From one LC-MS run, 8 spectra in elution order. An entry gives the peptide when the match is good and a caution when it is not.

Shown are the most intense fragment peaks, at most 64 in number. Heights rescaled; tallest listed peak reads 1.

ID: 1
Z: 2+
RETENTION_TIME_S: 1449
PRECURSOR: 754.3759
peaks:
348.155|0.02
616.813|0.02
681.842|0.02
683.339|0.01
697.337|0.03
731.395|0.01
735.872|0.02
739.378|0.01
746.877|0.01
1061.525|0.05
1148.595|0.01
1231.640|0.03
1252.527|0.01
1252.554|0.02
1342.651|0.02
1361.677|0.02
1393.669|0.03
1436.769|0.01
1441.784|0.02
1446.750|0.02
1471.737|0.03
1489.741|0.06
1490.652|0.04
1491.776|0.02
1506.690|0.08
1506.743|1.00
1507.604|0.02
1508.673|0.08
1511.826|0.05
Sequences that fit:
1. FEAVGSGQ[+0.9840]REGLEK (tentative)
Peak labels:
731.40 y6
1061.53 y10
1231.64 y12
348.16 b3
1342.65 y13-18

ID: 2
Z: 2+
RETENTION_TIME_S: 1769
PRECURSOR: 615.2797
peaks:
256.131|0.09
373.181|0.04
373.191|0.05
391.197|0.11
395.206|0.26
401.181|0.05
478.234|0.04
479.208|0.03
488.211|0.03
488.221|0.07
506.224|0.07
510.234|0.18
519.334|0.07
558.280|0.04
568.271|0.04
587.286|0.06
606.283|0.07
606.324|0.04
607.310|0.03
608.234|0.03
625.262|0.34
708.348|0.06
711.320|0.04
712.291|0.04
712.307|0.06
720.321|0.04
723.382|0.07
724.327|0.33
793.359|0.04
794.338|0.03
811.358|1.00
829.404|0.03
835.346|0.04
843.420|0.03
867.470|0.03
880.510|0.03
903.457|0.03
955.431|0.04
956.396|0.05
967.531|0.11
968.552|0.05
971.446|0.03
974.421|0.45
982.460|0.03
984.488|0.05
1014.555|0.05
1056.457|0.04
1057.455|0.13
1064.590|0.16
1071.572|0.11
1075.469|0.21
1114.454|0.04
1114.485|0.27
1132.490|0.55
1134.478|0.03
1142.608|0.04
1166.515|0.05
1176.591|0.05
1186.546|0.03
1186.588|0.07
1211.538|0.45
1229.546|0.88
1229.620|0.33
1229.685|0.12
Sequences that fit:
1. PGTYSVDDYGR (confident)
Peak labels:
395.21 y3
510.23 y4
625.26 y5
724.33 y6
811.36 y7
974.42 y8
1075.47 y9
1132.49 y10
256.13 b3
506.22 b5
720.32 b7
835.35 b8
608.23 y5-17
794.34 y7-17
1057.46 y9-18
1114.49 y10-18
401.18 b4-18
488.21 b5-18
587.29 b6-18
478.23 a5
1229.55 precursor

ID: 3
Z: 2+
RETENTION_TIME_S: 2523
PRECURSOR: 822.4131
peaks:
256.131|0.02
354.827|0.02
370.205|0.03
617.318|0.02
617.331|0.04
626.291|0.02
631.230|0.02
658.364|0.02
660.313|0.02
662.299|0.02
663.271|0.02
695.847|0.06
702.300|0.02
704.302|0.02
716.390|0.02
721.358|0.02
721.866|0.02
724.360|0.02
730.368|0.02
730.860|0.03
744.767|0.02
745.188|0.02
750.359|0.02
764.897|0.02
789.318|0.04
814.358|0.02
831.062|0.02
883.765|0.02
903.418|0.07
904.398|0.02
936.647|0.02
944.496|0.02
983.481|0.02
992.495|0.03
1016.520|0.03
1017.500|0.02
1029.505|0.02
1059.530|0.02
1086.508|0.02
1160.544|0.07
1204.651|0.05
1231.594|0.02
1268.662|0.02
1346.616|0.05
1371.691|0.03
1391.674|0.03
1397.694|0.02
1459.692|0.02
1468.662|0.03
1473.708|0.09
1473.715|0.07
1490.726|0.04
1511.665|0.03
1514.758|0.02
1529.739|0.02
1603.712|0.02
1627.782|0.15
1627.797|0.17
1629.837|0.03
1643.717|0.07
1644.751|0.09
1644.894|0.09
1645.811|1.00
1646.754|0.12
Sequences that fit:
1. LAIN[+0.9840]AGSILEDENQR (leaning)
Peak labels:
903.42 y7
1016.52 y8
1160.54 y10
1231.59 y11
1346.62 y12
1459.69 y13
730.37 y13^2
1086.51 y9-17
721.36 y13-18^2

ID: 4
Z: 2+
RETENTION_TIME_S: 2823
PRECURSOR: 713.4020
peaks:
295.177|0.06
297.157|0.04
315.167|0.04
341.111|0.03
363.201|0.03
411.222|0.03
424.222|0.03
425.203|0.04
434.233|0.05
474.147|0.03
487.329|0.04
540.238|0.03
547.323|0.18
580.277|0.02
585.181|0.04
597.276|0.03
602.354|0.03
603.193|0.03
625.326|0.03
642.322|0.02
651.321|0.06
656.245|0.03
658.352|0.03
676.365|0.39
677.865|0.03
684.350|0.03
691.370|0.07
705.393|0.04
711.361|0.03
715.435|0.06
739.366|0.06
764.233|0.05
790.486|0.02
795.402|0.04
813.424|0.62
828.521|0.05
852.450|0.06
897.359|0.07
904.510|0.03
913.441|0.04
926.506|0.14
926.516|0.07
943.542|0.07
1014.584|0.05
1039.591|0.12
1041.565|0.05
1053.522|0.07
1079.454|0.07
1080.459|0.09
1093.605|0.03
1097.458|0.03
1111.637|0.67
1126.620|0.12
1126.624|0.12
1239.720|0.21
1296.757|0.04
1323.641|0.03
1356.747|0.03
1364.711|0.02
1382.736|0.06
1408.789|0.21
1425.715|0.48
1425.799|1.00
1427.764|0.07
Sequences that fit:
1. EGKPAN[+0.9840]IIDNILK (confident)
Peak labels:
487.33 y4
602.35 y5
715.44 y6
828.52 y7
943.54 y8
1014.58 y9
1111.64 y10
1239.72 y11
1296.76 y12
315.17 b3
711.36 b7
1053.52 b10
926.52 y8-17
547.32 y10-18^2
297.16 b3-18
580.28 b6-18
1425.80 precursor

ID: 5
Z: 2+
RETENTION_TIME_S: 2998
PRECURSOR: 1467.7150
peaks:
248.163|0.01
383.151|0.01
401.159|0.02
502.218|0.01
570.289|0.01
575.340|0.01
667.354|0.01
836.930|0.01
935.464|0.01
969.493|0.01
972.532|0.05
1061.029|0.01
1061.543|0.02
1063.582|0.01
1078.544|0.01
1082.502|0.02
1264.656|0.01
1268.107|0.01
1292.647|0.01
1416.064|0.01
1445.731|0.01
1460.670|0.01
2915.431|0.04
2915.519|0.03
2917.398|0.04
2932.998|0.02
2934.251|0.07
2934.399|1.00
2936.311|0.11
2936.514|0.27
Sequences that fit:
1. QGDVVSVTNSEYDLYYGAPSNVVLDTK at M+1 (doubtful)
2. Q[+0.9840]GDVVSVTNSEYDLYYGAPSNVVLDTK (doubtful)
3. QGDVVSVTN[+0.9840]SEYDLYYGAPSNVVLDTK (doubtful)
Peak labels (best match):
248.16 y2
575.34 y5
972.53 y9
383.15 b4-17
667.35 b7-18

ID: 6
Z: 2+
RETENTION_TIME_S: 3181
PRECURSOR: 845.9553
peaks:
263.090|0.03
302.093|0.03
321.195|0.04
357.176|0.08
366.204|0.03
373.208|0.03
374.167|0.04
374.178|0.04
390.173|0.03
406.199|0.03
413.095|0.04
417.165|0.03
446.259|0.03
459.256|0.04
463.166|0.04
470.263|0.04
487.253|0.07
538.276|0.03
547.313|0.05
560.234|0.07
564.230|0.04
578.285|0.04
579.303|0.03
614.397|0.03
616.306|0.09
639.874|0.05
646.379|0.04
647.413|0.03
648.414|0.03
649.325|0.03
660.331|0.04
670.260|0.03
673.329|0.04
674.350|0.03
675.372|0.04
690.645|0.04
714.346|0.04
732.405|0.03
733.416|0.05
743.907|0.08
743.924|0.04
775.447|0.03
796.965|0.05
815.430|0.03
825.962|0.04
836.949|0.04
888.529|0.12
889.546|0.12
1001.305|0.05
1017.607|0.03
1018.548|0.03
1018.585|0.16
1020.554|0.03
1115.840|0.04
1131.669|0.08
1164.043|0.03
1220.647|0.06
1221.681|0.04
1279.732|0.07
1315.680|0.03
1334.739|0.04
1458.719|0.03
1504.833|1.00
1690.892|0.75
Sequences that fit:
1. N[+0.9840]APEFIEEITTGLKK (leaning)
Peak labels:
647.41 y6
889.55 y8
1018.59 y9
1131.67 y10
639.87 y11^2
1504.83 y13
560.23 b5
673.33 b6
743.91 y13-18^2
836.95 precursor-18^2
1690.89 precursor
373.21 ITTG internal

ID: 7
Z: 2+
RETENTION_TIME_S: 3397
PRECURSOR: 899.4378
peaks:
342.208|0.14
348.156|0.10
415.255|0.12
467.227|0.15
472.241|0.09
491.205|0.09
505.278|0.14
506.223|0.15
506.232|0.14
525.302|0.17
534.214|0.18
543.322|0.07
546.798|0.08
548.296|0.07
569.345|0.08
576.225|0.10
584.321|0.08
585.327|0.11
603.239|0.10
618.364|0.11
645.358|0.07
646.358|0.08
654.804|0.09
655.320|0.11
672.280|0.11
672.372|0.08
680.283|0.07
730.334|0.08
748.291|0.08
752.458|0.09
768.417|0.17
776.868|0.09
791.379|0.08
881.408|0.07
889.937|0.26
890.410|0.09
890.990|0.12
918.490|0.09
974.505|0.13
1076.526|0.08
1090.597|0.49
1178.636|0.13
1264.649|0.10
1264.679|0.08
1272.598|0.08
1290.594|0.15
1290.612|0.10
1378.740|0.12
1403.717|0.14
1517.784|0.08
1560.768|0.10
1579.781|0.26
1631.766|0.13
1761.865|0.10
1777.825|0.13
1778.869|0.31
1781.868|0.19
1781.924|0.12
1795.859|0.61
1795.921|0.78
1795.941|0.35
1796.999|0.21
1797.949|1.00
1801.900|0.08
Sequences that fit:
1. FAQ[+0.9840]GESSPDFLINIMK (leaning)
Peak labels:
505.28 y4
618.36 y5
1090.60 y9
1264.65 y11
1579.78 y14
348.16 b3
534.21 b5
603.24 b6-18
506.22 a5

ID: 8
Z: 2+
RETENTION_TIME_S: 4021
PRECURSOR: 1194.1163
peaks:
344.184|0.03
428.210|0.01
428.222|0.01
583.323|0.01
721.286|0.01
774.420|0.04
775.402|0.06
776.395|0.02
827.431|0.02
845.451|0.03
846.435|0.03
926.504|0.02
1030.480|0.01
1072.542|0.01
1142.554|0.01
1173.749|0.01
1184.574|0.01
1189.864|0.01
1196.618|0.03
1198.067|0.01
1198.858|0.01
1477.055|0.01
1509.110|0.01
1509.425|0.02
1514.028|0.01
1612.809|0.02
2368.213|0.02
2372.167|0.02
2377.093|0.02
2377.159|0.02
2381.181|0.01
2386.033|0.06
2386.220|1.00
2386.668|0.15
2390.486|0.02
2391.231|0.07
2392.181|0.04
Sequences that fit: no peptide assigned

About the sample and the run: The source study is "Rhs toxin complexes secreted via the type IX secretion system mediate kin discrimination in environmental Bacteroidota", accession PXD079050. The sample was obtained from Chryseobacterium nematophagum. Sample conditions: material: culture supernatant (secreted proteins); time: overnight culture; extract: TCA precipitation. Proteolysis: trypsin. Which instrument? timsTOF HT.